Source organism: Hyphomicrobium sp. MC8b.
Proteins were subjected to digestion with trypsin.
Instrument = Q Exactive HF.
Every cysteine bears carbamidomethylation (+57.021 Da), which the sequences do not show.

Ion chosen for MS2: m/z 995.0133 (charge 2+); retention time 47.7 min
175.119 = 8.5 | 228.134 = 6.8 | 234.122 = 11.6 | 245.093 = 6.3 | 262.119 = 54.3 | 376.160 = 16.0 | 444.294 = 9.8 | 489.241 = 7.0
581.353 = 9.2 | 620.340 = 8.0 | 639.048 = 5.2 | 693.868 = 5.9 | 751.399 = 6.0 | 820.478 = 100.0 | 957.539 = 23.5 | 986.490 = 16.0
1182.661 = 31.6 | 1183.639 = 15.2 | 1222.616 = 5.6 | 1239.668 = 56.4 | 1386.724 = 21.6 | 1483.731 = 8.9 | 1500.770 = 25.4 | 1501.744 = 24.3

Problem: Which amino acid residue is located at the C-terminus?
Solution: R = arginine.

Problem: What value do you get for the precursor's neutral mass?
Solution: Taking the proton mass 1.00728 off the m/z and then multiplying by 2 gives 1988.012 Da.

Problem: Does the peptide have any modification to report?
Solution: No, there is none to report.

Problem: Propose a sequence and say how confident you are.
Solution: NFNINFGPQHPAAHGVLR, confident

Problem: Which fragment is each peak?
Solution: 175.119 (y_1), 444.294 (y_4), 581.353 (y_5), 820.478 (y_8), 957.539 (y_9), 1182.661 (y_11), 1239.668 (y_12), 620.340 (y_12++), 1386.724 (y_13), 693.868 (y_13++), 1500.770 (y_14), 262.119 (b_2), 376.160 (b_3), 489.241 (b_4), 245.093 (b_2-NH3), 234.122 (a_2), 986.490 (parent-NH3++), 228.134 (internal NI)